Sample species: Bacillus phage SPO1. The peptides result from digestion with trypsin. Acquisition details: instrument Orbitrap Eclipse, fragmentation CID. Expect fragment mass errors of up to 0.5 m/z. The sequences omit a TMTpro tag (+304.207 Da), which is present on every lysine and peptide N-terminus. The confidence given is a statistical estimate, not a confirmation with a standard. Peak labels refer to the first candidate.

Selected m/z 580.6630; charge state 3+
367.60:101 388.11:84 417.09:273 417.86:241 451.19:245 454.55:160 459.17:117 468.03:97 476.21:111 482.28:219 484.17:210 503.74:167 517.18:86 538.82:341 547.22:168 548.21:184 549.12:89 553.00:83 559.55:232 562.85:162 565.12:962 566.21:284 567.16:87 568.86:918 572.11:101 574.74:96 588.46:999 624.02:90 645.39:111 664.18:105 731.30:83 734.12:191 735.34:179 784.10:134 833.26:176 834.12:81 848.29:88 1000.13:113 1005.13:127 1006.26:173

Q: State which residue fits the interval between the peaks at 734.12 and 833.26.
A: The match is valine (V): gap 99.14, residue mass 99.07.

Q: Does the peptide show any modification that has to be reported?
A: None to report.

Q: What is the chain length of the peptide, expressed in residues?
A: 11 residues in total.

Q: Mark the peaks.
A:
ion	m/z
y1 +K	451.19
y2 +N	565.12
y3 +V	664.18
y5++ +DQ	454.55
y6 +V	1006.26
y6++	503.74
y7++ +V	553.00
b5	734.12
b5++	367.60
b6 +V	833.26
b6++	417.09
b8++ +DQ	538.82
b9++ +V	588.46
b10++ +N	645.39
y2-H2O	547.22
y2-NH3	548.21
precursor-H2O+++	574.74
y2-NH3 isotope	549.12
y2 isotope	566.21
b6 isotope	834.12

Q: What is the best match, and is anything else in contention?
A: GSGEVVDQVNK, confident, 99%

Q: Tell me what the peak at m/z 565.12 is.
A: It is y2 at m/z 565.12: the last 2 residues (NK), charge 1+.

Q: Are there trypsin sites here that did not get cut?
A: There are none.